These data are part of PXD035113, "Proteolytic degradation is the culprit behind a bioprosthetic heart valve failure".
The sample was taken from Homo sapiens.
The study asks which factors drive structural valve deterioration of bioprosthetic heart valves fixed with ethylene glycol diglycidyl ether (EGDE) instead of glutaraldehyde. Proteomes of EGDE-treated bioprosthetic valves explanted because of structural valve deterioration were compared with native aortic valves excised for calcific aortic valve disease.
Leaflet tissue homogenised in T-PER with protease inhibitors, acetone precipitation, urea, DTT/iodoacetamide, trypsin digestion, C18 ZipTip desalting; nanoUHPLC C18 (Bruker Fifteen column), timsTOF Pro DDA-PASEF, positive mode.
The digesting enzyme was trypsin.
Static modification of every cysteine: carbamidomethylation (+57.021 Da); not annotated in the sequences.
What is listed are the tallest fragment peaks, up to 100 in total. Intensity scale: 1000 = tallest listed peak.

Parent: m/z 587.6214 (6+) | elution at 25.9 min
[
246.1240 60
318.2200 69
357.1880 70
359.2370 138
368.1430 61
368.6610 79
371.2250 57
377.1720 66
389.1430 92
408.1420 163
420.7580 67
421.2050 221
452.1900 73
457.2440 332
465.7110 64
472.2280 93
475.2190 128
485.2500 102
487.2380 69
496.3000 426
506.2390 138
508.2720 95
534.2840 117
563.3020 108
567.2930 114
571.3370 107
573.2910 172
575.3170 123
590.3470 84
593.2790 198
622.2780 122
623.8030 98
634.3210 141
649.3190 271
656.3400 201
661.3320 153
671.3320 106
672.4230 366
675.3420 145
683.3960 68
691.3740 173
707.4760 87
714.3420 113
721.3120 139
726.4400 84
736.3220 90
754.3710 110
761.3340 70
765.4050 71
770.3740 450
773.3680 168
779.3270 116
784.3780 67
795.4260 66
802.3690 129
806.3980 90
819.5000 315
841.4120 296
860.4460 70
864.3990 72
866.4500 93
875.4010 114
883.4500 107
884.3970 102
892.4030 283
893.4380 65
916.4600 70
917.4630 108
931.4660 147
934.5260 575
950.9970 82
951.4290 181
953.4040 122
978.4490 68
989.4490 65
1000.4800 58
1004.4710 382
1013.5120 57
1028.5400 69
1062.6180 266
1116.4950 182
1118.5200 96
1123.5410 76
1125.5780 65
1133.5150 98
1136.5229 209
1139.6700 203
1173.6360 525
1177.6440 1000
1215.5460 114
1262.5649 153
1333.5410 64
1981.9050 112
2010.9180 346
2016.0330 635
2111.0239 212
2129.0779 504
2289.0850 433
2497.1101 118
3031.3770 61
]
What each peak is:
ion	m/z
y3	359.24
y4	496.30
y5	656.34
y6	770.37
y7	841.41
y7^2	421.21
y8	1004.47
y9	1133.52
y10	1262.56
y16^3	634.32
y18	2129.08
y19	2289.09
b6	714.34
y6-17^2	377.17
y9-17	1116.50
y18-18	2111.02
y19-17^2	1136.52
b13-17^2	802.37
int(DYE)	408.14
Possible peptides: {"NLNEKDYELLCLDGTRKPVEEYANCHLAR": "90%"}
Modifications: only the fixed ones; Calculated monoisotopic mass: 3519.6875 Da; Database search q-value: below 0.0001